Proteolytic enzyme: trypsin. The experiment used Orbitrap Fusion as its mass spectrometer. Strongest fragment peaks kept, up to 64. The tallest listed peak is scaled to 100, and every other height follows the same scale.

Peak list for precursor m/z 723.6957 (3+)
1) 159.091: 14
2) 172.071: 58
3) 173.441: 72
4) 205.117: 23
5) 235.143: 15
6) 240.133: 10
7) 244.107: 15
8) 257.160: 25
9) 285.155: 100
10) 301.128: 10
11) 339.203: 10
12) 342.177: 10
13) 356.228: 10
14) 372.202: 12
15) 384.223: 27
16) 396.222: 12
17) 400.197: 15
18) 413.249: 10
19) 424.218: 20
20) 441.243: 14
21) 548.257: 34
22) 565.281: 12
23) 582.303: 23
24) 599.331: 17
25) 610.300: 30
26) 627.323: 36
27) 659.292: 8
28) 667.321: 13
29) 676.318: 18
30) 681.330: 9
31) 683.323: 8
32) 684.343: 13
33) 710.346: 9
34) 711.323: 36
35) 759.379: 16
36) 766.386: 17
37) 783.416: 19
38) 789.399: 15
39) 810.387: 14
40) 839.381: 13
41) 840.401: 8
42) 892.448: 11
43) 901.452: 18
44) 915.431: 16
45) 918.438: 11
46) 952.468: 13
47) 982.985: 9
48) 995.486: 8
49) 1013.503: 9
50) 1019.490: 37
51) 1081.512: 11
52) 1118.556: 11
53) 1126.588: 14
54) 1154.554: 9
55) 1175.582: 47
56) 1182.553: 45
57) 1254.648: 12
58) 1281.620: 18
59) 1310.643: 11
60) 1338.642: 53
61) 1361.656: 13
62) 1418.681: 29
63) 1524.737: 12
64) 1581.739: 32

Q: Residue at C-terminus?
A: S (serine).

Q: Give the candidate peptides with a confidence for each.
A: GNIVGWGVTEIQPHGGAQYVS (99%)

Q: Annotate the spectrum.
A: 159.091 immonium W | 172.071 b2+ | 205.117 y2+ | 244.107 internal-GW | 257.160 a3+ | 285.155 b3+ | 301.128 internal-GWG | 339.203 internal-IQP | 356.228 a4+ | 384.223 b4+ | 400.197 internal-VGWG | 413.249 a5+ | 424.218 b5-NH3+ | 441.243 b5+ | 548.257 internal-PHGGAQ | 599.331 a6+ | 610.300 b6-NH3+ | 627.323 b6+ | 667.321 b7-NH3+ | 684.343 b7+ | 766.386 b8-NH3+ | 783.416 b8+ | 892.448 b18-H2O++ | 901.452 b18++ | 915.431 y9+ | 982.985 b19++ | 995.486 b10-H2O+ | 1013.503 b10+ | 1126.588 b11+ | 1254.648 b12+ | 1524.737 y15-H2O+

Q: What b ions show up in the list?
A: b2, b3, b4, b5, b6, b7, b8, b10, b11, b12, b18 and b19.

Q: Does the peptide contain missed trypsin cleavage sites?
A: The peptide contains none.